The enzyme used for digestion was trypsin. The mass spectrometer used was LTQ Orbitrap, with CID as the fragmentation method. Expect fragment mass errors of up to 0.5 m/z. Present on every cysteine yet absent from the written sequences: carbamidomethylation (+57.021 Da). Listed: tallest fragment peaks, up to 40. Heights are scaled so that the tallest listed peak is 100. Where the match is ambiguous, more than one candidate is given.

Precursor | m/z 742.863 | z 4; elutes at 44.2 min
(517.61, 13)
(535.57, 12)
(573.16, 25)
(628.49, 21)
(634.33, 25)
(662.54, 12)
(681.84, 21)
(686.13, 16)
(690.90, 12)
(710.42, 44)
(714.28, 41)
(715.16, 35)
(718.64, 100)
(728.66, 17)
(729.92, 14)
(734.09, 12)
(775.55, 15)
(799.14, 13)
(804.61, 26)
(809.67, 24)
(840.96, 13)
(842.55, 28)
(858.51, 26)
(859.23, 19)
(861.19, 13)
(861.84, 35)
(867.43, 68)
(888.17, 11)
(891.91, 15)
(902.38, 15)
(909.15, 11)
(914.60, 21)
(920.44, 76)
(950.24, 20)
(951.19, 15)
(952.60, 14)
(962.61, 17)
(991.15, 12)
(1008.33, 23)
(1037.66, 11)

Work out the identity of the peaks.
535.57: b10(2+)
718.64: prec-98(4+)
804.61: y23(3+)
858.51: y16(2+)
867.43: b26-98(3+) or a8
920.44: y26(3+)
962.61: b19(2+)
991.15: b20(2+)
1037.66: y20(2+)

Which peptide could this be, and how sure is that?
1) LPSFISLHSSPSPGGQTETGPQAPRS[Phospho]PR (90%)

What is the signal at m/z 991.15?
m/z 991.15 is b20(2+): the first 20 residues (LPSFISLHSSPSPGGQTETG), charge 2+.